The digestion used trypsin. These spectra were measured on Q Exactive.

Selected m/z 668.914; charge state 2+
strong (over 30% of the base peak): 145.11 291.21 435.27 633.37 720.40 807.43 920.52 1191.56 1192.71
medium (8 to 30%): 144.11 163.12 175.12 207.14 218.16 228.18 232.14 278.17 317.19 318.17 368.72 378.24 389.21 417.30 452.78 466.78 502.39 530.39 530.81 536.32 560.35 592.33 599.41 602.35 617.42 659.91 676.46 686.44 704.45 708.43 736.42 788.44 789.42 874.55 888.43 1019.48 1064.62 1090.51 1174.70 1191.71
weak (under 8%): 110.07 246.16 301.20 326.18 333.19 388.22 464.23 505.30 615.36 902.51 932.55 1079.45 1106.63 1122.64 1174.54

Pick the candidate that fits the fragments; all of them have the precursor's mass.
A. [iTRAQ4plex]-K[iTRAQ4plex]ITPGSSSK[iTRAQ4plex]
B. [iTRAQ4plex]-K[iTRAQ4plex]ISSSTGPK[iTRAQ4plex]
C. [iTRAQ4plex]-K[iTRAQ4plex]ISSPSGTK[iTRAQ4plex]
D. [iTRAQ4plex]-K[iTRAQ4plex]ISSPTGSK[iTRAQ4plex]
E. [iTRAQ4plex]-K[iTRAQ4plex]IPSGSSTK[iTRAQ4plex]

D, namely [iTRAQ4plex]-K[iTRAQ4plex]ISSPTGSK[iTRAQ4plex].

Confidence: 99%
Interpreted peaks:
145.11	cleaved tag
291.21	y1
317.19	y5++
378.24	y2
417.30	b1
435.27	y3
502.39	a2
530.39	b2
536.32	y4
599.41	b3-H2O
615.36	y5-H2O
617.42	b3
633.37	y5
659.91	p-H2O++
676.46	a4
686.44	b4-H2O
704.45	b4
720.40	y6
789.42	y7-H2O
807.43	y7
902.51	y8-H2O
920.52	y8